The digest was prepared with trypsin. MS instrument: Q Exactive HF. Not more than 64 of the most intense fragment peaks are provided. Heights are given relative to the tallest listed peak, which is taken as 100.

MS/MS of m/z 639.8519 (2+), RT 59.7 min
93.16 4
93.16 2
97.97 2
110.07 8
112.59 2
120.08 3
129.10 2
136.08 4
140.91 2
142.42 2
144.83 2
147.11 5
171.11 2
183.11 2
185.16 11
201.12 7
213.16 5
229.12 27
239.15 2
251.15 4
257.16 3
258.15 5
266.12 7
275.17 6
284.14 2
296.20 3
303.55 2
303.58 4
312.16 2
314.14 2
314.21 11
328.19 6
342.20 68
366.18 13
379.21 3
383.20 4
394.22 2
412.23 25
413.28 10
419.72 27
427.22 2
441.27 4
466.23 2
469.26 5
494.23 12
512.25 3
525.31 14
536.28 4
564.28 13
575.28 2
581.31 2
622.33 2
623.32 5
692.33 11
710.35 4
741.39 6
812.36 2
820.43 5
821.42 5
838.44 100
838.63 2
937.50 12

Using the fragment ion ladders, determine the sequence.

For precursor m/z 639.8519 and charge 2+: neutral mass 1277.689 Da.

y series, read from the C-terminus, beginning at water plus a proton (19.018):
y1 147.11: +128.09 = K
y2 275.17: +128.06 = Q
y3 412.23: +137.06 = H
y4 525.31: +113.08 = L/I
y6 741.39: +216.08 = tentatively D + T, or E + S, order unknown
y7 838.44: +97.05 = P
y8 937.50: +99.06 = V
Going from the last y ion to the whole peptide (MH+): 341.20 = a gap that this step does not resolve

b series, N-terminal residue first, counted from a proton (1.007):
b2 229.12: +228.11 = tentatively D + L/I, or E + V, or M + P, order unknown
b3 342.20: +113.08 = L/I
b4 441.27: +99.07 = V

What the steps support is {228.11}LVP{216.08}LHQK; they leave the rest open. Each L may be isoleucine.

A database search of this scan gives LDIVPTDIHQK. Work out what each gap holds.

228.11 = LD (calculated 228.111)
216.08 = TD (calculated 216.075)
Calculated mass 1277.698 Da; observed 1277.689 Da.

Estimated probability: 0.90
Assigned peaks: 110.07 (Imm-H), 129.10 (y(1)-H2O), 147.11 (y(1)), 185.16 (internal IV-CO), 201.12 (a(2)), 213.16 (internal IV), 229.12 (b(2)), 251.15 (internal IH), 257.16 (y(2)-H2O), 258.15 (y(2)-NH3), 266.12 (internal HQ), 275.17 (y(2)), 312.16 (y(5)-NH3++), 314.14 (internal PTD), 314.21 (a(3)), 328.19 (internal DIV), 342.20 (b(3)), 366.18 (internal DIH), 394.22 (y(3)-H2O), 412.23 (y(3)), 419.72 (y(7)++), 427.22 (internal PTDI), 441.27 (b(4)), 469.26 (y(8)++), 494.23 (internal DIHQ), 525.31 (y(4)), 564.28 (internal PTDIH), 622.33 (y(5)-H2O), 623.32 (y(5)-NH3), 692.33 (internal PTDIHQ), 741.39 (y(6)), 820.43 (y(7)-H2O), 838.44 (y(7)), 937.50 (y(8))